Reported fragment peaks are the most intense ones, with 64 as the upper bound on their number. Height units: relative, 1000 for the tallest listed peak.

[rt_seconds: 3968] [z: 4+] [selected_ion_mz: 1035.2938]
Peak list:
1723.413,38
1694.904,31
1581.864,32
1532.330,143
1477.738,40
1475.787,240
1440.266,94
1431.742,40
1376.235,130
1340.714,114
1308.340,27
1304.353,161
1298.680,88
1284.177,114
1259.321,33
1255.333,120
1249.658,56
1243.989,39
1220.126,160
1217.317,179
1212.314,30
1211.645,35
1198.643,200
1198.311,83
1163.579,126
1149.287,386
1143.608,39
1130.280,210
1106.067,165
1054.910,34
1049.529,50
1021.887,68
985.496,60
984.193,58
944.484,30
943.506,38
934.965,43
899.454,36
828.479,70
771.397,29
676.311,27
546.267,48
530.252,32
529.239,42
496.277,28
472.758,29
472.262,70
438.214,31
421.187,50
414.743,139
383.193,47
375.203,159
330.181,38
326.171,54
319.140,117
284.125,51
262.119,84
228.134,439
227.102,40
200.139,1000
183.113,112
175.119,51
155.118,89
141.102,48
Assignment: NIFNGFGPEVIAQALKIDLQTAQQLQNQDDNRGNIVR (firm, 99%)
Modifications: none | Precursor mass error: +2.5 ppm | Intensity explained: 87% | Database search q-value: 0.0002 | Order not fixed by the main ion series: N1-I2, P8-E9, L25-D29, N31-V36
Peaks accounted for: 175.12 -> y1, 200.14 -> a2, 227.10 -> int PE, 228.13 -> b2, 262.12 -> int FN, 284.13 -> int GPE, 319.14 -> int FNG, 326.17 -> int PEV, 375.20 -> b3, 383.19 -> int GPEV, 414.74 -> y7²⁺, 472.26 -> y8²⁺, 529.24 -> b5-NH3, 546.27 -> b5, 676.31 -> b6-NH3, 771.40 -> y13²⁺, 828.48 -> y7, 899.45 -> y15²⁺, 934.97 -> y16²⁺, 943.51 -> y8, 984.19 -> y26³⁺, 985.50 -> y17²⁺, 1021.89 -> y27³⁺, 1049.53 -> y18²⁺, 1054.91 -> y28³⁺, 1106.07 -> y19²⁺, 1130.28 -> y30³⁺, 1149.29 -> y31³⁺, 1163.58 -> y20²⁺, 1198.31 -> y32³⁺, 1198.64 -> y32³⁺+i, 1217.32 -> y33³⁺, 1220.13 -> y21²⁺, 1255.33 -> y34³⁺, 1284.18 -> y22²⁺, 1304.35 -> y35³⁺, 1340.71 -> y23²⁺, 1376.24 -> y24²⁺, 1431.74 -> y25-NH3²⁺, 1440.27 -> y25²⁺, 1475.79 -> y26²⁺, 1532.33 -> y27²⁺, 1581.86 -> y28²⁺, 1694.90 -> y30²⁺, 1723.41 -> y31²⁺

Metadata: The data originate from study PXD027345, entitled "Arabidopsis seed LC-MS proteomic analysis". Organism: Arabidopsis thaliana. The study follows total protein levels in Arabidopsis seeds at five physiological stages of germination: dry seed and 6, 26, 48 and 72 hours after imbibition, each in three biological replicates. The proteome was compared with total and polysome-associated mRNA from the same extracts to test whether changes in polysome association precede changes in protein abundance. Sample conditions: strain: Columbia-0; material: germinating seeds; genotype: wild type; extract: total protein, chloroform/methanol precipitation, tryptic digest. The digesting enzyme was trypsin. The fragmentation method was HCD, and the measurements were made on Q Exactive HF.